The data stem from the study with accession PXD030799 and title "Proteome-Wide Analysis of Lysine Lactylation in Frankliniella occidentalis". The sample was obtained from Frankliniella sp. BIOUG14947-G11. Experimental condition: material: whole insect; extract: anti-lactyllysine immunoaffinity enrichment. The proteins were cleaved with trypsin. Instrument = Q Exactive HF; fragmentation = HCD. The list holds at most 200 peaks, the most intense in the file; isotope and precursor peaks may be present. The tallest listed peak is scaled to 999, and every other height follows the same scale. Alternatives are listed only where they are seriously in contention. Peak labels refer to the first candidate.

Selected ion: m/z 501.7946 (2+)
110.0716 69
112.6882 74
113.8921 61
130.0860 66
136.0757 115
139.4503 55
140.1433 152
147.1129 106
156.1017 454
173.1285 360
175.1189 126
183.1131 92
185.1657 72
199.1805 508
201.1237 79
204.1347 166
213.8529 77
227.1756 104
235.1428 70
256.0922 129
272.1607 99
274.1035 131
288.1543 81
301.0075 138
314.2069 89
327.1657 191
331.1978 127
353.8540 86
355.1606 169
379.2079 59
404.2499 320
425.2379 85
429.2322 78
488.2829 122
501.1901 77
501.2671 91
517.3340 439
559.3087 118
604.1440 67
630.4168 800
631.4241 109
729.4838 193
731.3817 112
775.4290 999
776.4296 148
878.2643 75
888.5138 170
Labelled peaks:
147.1129	y_1 +K
204.1347	y_2 +G
404.2499	y_3 +K(+72.02)
517.3340	y_4 +L
630.4168	y_5 +L
729.4838	y_6 +V
274.1035	b_3 +GDT
130.0860	y_1-NH3
256.0922	b_3-H2O
355.1606	b_4-H2O
314.2069	int. TVL
429.2322	int. DTVL
631.4241	y_5 isotope
Rank 1: GDTVLLK(+72.02)GK, 0.90
PTMs: lactylation on K7
Monoisotopic mass: 1001.5757 Da
Intensity explained: 34%
Bonds covered: 6 of 8
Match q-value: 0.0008
Measured neutral mass: 1001.575 Da
Order not fixed by the main ion series: G1-T3